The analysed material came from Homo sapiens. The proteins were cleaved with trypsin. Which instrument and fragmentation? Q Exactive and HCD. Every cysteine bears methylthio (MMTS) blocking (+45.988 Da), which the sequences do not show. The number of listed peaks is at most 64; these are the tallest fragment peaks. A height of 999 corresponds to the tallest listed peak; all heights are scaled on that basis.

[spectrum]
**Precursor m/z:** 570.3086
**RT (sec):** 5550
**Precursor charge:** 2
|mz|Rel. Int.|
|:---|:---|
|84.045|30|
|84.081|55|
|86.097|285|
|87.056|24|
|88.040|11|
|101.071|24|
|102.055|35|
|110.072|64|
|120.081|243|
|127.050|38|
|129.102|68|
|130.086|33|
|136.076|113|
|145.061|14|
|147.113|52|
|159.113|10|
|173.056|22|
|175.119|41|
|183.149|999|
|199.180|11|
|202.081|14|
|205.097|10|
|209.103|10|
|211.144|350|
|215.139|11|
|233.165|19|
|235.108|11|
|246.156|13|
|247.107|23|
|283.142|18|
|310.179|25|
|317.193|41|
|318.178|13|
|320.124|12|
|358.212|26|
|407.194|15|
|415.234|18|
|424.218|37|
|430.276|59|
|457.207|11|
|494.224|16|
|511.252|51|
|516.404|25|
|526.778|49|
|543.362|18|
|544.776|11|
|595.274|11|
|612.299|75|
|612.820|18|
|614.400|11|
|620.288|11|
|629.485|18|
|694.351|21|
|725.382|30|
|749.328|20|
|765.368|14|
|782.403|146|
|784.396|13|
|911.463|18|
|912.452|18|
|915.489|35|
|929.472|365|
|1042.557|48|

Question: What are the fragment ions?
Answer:
147.113,y(1) +K
310.179,y(2) +Y
424.218,y(3) +N
511.252,y(4) +S
612.299,y(5) +T
725.382,y(6) +L
782.403,y(7) +G
929.472,y(8) +F
1042.557,y(9) +I
211.144,b(2) +PI
358.212,b(3) +F
415.234,b(4) +G
129.102,y(1)-18
130.086,y(1)-17
407.194,y(3)-17
494.224,y(4)-17
595.274,y(5)-17
911.463,y(8)-18
912.452,y(8)-17
183.149,a(2)
202.081,internal SN
205.097,internal FG
215.139,internal LT
318.178,internal IFG
84.081,Imm-K-17
86.097,Imm-L/I
87.056,Imm-N
120.081,Imm-F
136.076,Imm-Y

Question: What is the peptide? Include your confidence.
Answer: PIFGLTSNYK, near certain, 99%